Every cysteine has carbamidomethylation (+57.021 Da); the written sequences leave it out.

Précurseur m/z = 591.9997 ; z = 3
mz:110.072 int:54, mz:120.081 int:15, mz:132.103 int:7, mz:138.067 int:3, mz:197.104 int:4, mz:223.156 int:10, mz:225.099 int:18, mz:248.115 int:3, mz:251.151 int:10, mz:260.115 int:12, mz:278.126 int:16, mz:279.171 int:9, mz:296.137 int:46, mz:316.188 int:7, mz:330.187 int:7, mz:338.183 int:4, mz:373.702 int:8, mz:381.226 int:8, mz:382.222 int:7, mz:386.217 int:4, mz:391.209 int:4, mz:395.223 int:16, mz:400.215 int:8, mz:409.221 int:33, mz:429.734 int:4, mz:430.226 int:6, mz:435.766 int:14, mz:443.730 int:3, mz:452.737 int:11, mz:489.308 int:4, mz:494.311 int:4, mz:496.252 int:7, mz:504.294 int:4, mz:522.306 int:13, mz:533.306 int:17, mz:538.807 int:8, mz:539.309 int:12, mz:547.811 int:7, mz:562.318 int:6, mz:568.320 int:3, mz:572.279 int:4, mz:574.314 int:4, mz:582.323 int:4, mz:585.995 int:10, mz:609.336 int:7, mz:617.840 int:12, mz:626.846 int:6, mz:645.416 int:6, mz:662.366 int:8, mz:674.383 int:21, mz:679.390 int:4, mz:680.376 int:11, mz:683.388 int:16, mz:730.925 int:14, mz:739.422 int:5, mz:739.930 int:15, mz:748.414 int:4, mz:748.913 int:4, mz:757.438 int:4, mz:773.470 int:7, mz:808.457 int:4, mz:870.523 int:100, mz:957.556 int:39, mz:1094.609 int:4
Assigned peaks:
mz,ion
110.07,Imm-H
120.08,Imm-F
132.10,y1
197.10,int(SH-CO)
223.16,int(HI-CO)
225.10,int(SH)
251.15,int(HI)
278.13,b3-H2O
279.17,y2
296.14,b3
338.18,int(SHI)
381.23,a4
382.22,int(PQR)
391.21,b4-H2O
400.22,b8-H2O++
409.22,b4
435.77,y7++
443.73,b9-H2O++
452.74,b9++
489.31,y4
494.31,a5
504.29,b5-H2O
522.31,b5
538.81,y9-H2O++
539.31,y14+++
547.81,y9++
568.32,y15+++
582.32,y10-H2O++
586.00,p-H2O+++
617.84,y11-H2O++
626.85,y11++
645.42,y5
662.37,b7-H2O
674.38,y12-H2O++
680.38,b7
683.39,y12++
730.93,y13-H2O++
739.93,y13++
748.41,b14++
748.91,b14++ 13C
773.47,y6
808.46,y14++
870.52,y7
957.56,y8
1094.61,y9
Sequences that fit:
1. ASHILASHSPQRPLFL (99%)
Molecular formula: C81H128N24O21; Explained intensity: 83%; Source protein: Arylsulfatase I (ARSI, Q5FYB1); Precursor neutral mass: 1772.977 Da

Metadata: The analysed material came from Homo sapiens. Spectra were acquired by HCD fragmentation.